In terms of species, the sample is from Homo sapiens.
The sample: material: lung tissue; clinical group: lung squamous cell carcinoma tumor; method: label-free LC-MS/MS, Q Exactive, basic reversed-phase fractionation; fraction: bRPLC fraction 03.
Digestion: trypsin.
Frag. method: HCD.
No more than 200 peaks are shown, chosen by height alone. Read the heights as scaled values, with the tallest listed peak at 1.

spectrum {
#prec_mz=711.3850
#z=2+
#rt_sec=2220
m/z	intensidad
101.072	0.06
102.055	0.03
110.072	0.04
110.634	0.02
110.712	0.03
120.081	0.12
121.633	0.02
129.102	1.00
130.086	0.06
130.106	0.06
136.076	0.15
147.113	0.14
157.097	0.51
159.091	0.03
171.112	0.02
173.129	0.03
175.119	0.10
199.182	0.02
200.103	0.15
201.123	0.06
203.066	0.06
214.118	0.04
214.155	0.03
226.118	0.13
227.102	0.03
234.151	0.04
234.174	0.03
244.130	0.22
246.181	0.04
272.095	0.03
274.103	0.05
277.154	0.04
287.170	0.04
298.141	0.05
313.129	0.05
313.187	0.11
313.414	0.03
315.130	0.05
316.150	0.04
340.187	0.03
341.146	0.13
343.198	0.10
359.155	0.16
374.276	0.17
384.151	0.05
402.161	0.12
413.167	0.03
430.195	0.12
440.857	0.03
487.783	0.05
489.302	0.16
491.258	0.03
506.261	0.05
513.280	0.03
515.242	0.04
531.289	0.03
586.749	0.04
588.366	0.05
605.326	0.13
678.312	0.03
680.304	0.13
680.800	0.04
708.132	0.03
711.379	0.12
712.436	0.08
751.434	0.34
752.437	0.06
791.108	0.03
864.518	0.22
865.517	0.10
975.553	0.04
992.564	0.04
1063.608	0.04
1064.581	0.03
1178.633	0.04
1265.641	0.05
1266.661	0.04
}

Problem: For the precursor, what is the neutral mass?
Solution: Computed: 1420.755 Da. Method: (m/z − 1.00728) × 2.

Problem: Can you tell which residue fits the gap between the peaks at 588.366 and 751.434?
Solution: The residue mass of tyrosine (Y) is 163.063, which matches the gap of 163.068.

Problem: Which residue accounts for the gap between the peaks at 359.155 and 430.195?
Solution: Delta = 71.040; match: alanine (A) (residue mass 71.037).

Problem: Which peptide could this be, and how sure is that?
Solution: {"[+43.0058]-LSDAQIYVDKVK": "99%"}

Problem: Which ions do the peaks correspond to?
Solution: a1 at 129.102; b1 at 157.097; y6 at 751.434; b2 at 244.130; y7 at 864.518; y3 at 374.276; b3 at 359.155; y4 at 489.302; int. AQ at 200.103; imm Y at 136.076; y1 at 147.113; b2-H2O at 226.118; b3-H2O at 341.146; b4 at 430.195; int. SDAQ at 402.161; int. AQI at 313.187; int. VDK at 343.198; y7 isotope at 865.517; y1-NH3 at 130.086; imm Q at 101.072; y6 isotope at 752.437; int. SD at 203.066; a1 isotope at 130.106; int. SDA at 274.103; y5 at 588.366; int. YVDK at 506.261; int. DAQ at 315.130; y8-H2O^2+ at 487.783; y10 at 1178.633; y2 at 246.181; y9 at 1063.608; y8-NH3 at 975.553; int. IY at 277.154

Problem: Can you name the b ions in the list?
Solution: b1, b2, b3 and b4.

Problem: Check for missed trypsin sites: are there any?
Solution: The peptide has 1, after K10.